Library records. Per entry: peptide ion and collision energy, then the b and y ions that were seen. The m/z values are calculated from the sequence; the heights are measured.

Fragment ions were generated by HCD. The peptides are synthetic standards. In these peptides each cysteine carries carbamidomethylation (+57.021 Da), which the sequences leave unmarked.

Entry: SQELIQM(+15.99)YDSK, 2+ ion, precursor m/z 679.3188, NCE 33
147.113   28 (y1)
216.098   100 (b2)
234.145   24 (y2)
330.139   3 (y5^2)
345.140   65 (b3)
349.172   11 (y3)
458.225   24 (b4)
512.235   22 (y4)
659.271   17 (y5)
787.329   26 (y6)
900.413   31 (y7)
1013.497   18 (y8)
1142.540   23 (y9)

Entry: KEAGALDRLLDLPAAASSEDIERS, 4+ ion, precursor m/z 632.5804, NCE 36
106.050   8 (y1)
252.642   1 (y4^2)
258.145   4 (b2)
262.151   12 (y2)
329.182   3 (b3)
391.194   18 (y3)
457.241   3 (b5)
464.933   3 (b13^3)
488.612   2 (b14^3)
504.278   26 (y4)
512.291   2 (b15^3)
534.314   2 (b10^2)
591.828   48 (b11^2)
619.305   45 (y5)
648.370   100 (b12^2)
696.896   10 (b13^2)
732.414   81 (b14^2)
748.347   31 (y6)
757.392   2 (y22^3)
767.933   50 (b15^2)
803.452   17 (b16^2)
835.379   28 (y7)
846.968   3 (b17^2)
922.411   29 (y8)
993.448   8 (y9)
1064.485   3 (y10)
1182.648   3 (b11)
1295.732   3 (b12)

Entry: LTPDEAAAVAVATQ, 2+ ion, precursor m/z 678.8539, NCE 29
147.076   100 (y1)
215.139   19 (b2)
248.124   91 (y2)
319.161   30 (y3)
418.230   11 (y4)
489.267   20 (y5)
588.335   5 (y6)
627.298   4 (b6)
659.372   2 (y7)
698.336   6 (b7)
769.373   12 (b8)
868.441   14 (b9)
939.478   14 (b10)
1038.547   4 (b11)
1109.584   2 (b12)
1210.631   2 (b13)